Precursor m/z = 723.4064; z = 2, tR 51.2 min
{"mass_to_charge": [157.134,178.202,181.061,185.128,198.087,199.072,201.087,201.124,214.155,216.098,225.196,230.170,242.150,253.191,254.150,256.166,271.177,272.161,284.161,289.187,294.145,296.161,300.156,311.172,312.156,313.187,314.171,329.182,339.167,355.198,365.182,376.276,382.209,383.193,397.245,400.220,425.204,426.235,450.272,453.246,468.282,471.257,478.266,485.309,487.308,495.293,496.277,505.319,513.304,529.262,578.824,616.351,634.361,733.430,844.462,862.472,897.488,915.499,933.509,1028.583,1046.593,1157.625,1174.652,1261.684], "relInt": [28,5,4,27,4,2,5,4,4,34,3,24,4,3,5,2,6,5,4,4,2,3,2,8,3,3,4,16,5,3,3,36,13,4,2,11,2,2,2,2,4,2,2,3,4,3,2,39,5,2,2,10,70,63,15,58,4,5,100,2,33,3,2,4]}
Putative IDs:
#1 ALSQLAEVEEK[TMT6plex], almost certain, 99%
PTMs: a TMT 6/10/11-plex tag on K11
Formula: C60[13C]4H109N14[15N]O22
Bond coverage: 9 of 10
Measured neutral mass: 1444.798 Da
Fragment assignments: {"a_2": 157.134, "b_2": 185.128, "int(SQ-H2O)": 198.087, "int(AE)": 201.087, "int(LS)": 201.124, "int(QL-CO)": 214.155, "int(SQ)": 216.098, "whole tag": 230.170, "int(QL)": 242.150, "b_3-H2O": 254.150, "b_3": 272.161, "int(LAE-H2O)": 296.161, "int(AEV)": 300.156, "int(LSQ-H2O)": 311.172, "int(QLA)": 313.187, "int(LAE)": 314.171, "int(LSQ)": 329.182, "y_1": 376.276, "b_4-H2O": 382.209, "b_4-NH3": 383.193, "b_4": 400.220, "a_5": 485.309, "y_2-H2O": 487.308, "b_5-H2O": 495.293, "b_5-NH3": 496.277, "y_2": 505.319, "b_5": 513.304, "y_8-H2O²⁺": 578.824, "y_3-H2O": 616.351, "y_3": 634.361, "y_4": 733.430, "y_5-H2O": 844.462, "y_5": 862.472, "y_6-H2O": 915.499, "y_6": 933.509, "y_7-H2O": 1028.583, "y_7": 1046.593, "y_8-NH3": 1157.625, "y_8": 1174.652, "y_9": 1261.684}

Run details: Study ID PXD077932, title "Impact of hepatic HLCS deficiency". Sample organism: Mus musculus. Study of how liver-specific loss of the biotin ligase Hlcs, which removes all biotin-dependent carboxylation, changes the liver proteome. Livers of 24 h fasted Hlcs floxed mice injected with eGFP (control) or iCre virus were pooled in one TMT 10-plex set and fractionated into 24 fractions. Conditions of this sample: run type: fraction series; material: liver; genotype: Hlcs floxed; time: 24 h fasted; tmt mix: eGFP-injected control and iCre-injected Hlcs liver knockout; fraction: 11. The protease used was trypsin. MS/MS on Orbitrap Fusion Lumos, fragmentation by HCD.